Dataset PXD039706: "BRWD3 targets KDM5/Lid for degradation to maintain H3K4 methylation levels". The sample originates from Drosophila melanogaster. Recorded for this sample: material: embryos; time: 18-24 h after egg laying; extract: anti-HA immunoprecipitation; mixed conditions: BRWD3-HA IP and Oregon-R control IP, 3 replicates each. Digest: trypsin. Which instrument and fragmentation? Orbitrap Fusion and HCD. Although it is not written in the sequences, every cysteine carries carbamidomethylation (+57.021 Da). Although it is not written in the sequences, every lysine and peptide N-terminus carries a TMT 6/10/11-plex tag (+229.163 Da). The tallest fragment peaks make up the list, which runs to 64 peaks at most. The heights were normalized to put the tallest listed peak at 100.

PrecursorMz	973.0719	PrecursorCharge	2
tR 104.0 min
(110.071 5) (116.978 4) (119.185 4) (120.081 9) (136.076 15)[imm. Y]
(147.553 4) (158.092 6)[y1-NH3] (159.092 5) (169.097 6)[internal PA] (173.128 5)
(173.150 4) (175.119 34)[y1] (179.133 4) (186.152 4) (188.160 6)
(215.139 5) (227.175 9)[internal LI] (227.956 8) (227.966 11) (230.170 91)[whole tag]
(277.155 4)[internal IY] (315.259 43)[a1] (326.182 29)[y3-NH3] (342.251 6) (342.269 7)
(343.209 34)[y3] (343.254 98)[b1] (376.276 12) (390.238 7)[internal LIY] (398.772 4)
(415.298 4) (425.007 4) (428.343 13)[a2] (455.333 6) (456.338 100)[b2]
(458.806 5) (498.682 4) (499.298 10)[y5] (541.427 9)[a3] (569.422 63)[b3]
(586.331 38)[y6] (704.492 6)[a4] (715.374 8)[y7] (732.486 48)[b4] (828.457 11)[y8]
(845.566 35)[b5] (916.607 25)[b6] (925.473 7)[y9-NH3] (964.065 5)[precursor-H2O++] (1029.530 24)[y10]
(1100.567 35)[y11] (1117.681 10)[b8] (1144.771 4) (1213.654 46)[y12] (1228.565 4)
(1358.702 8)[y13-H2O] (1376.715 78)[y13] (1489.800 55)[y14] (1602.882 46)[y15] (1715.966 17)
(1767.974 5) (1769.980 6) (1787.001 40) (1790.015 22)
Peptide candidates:
1. LLIYLASNLESGVPAR | 0.99
PTMs: only the fixed ones
Theoretical neutral mass: 1944.1247 Da
Precursor error: +2.3 ppm
Bonds covered: 12 of 15
Observed mass: 1944.129 Da
Stretches of unproven order: S7-N8, G12-V13, P14-A15